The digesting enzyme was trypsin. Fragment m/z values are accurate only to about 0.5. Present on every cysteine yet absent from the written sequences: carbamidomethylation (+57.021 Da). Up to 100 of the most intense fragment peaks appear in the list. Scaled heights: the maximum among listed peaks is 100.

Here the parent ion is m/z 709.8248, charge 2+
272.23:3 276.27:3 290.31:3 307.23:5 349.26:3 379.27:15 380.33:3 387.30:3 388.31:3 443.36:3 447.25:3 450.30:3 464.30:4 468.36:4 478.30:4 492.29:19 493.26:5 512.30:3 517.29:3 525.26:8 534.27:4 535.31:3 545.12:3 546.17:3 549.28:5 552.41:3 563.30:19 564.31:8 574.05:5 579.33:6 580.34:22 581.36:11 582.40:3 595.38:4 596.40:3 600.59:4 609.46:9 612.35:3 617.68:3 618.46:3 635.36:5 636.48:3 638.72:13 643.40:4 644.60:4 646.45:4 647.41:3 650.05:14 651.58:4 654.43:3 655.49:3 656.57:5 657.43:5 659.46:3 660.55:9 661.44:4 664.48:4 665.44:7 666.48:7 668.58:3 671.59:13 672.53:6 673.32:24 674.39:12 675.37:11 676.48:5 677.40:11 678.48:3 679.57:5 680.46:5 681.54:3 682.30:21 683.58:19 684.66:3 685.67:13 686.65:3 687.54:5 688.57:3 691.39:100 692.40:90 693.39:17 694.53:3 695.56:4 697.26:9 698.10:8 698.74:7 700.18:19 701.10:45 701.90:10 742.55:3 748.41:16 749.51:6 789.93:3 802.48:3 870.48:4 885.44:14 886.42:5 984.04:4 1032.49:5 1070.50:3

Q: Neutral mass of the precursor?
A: 1417.635 Da [(m/z − 1.00728) × 2].

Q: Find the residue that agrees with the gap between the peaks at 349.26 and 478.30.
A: Spacing 129.04 -> glutamate (E), residue mass 129.04.

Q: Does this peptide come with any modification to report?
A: No modifications to list.

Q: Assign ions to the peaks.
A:
mz,ion
349.26,y3+
478.30,y4+
549.28,y5+
677.40,y6+
748.41,y7+
885.44,y8+
1032.49,y9+
609.46,y11++
387.30,b4+
534.27,b5+
671.59,b6+
870.48,b8+
1070.50,b10+
659.46,y6-H2O+
517.29,b5-NH3+
701.10,prec-H2O++
672.53,b6+ isotope
678.48,y6+ isotope
749.51,y7+ isotope
886.42,y8+ isotope

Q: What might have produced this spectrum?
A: {"SNANFHAQAESSR": "confident"}